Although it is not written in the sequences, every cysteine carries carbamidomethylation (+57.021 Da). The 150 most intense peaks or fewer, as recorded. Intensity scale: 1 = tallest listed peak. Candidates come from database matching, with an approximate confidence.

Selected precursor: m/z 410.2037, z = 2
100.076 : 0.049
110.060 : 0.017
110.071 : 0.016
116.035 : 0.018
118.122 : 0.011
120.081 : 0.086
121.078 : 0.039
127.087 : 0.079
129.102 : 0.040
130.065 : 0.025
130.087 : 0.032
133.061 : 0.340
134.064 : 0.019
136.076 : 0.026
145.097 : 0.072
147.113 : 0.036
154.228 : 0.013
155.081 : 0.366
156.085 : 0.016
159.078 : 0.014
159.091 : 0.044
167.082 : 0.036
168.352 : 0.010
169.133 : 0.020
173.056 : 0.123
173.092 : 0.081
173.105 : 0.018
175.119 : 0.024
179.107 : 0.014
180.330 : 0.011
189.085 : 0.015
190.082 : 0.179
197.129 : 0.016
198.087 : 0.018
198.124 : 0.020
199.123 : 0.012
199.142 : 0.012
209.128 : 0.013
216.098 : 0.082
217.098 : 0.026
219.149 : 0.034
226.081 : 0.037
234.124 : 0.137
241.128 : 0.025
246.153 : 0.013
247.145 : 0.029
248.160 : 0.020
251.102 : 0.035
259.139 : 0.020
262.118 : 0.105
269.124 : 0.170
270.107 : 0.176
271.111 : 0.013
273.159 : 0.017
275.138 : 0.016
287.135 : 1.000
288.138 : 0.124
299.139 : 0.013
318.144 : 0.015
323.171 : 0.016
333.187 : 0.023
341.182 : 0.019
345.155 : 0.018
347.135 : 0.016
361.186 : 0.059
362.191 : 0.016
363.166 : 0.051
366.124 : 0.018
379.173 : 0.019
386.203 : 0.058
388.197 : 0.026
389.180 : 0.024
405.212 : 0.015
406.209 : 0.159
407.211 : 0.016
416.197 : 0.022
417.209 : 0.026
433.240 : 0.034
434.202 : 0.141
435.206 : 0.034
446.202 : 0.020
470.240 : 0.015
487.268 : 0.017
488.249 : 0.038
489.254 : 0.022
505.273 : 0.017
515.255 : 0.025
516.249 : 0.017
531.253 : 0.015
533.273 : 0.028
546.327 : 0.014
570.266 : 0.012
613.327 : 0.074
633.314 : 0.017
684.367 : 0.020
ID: ATNFVPGN (confidence 99%)
Chemical formula: C36H54N10O12
Precursor error: +0.7 ppm
Share of listed intensity explained: 74%
Residues the ladder does not order: A1-T2
Peaks accounted for:
116.035: y1-NH3+
120.081: imm. F
133.061: y1+
134.064: y1+ isotope
145.097: a2+
155.081: b2-H2O+
156.085: b2-H2O+ isotope
169.133: internal VP-CO
173.056: y2-NH3+
173.092: b2+
190.082: y2+
197.129: internal VP
198.087: internal TN-H2O
216.098: internal TN
219.149: internal FV-CO
234.124: internal NF-CO
247.145: internal FV
259.139: a3+
262.118: internal NF
269.124: b3-H2O+
270.107: b3-NH3+
271.111: b3-NH3+ isotope
287.135: b3+
288.138: b3+ isotope
345.155: internal TNF-H2O
361.186: internal NFV
362.191: internal NFV isotope
363.166: internal TNF
386.203: y4+
406.209: a4+
407.211: a4+ isotope
416.197: b4-H2O+
434.202: b4+
435.206: b4+ isotope
505.273: a5+
516.249: b5-NH3+
533.273: b5+

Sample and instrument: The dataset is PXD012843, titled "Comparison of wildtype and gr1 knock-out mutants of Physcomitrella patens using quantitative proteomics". The sample under study is from Physcomitrium patens. Sample details: material: protonema; treatment: high light; time: 1 h; mixed genotypes: wild type background (plastid roGFP2 sensor line) and gr1 knockout. Proteins were proteolysed with trypsin. The mass spectrometer used was Q Exactive, with HCD as the fragmentation method.